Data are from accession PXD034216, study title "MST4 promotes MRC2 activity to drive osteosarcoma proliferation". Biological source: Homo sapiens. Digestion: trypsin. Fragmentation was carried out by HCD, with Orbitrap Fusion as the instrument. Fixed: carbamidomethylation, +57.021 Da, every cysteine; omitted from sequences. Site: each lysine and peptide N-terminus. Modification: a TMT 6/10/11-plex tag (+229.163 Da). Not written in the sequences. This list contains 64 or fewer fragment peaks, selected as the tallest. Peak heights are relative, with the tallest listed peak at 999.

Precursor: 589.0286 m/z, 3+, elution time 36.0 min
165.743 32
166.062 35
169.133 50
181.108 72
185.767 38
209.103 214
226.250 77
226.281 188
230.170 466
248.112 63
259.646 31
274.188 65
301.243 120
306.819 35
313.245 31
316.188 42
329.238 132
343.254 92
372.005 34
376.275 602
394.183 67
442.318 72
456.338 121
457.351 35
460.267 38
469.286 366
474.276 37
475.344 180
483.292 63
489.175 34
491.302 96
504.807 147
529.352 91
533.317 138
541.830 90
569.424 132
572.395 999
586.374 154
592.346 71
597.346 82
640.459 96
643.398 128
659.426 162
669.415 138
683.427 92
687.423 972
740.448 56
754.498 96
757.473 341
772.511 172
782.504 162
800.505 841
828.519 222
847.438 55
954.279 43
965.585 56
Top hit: VLSGTIHAGQPVK - 99%
Chemical formula: C74[13C]8H139N19[15N]2O21; Explained intensity: 79%; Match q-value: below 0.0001; Protein: 116 kDa U5 small nuclear ribonucleoprotein component (EFTUD2, Q15029); Location: 496-508; Neutral mass: 1764.064 Da; Order taken from the database: none
Peaks accounted for: y1+ +K at 376.275, y2+ +V at 475.344, y3+ +P at 572.395, y5+ +GQ at 757.473, y6+ +A at 828.519, y7+ +H at 965.585, y7++ at 483.292, b1+ +V at 329.238, b2+ +L at 442.318, b3+ +S at 529.352, b4+ +G at 586.374, b5+ +T at 687.423, b6+ +I at 800.505, b7++ +H at 469.286, b8++ +A at 504.807, b9++ +G at 533.317, b10++ +Q at 597.346, y4-NH3+ at 683.427, y5-NH3+ at 740.448, b5-H2O+ at 669.415, b6-H2O+ at 782.504, a1+ at 301.243, a5+ at 659.426, a6+ at 772.511, HA-CO internal at 181.108, HA internal at 209.103, HAGQ internal at 394.183, tag ion at 230.170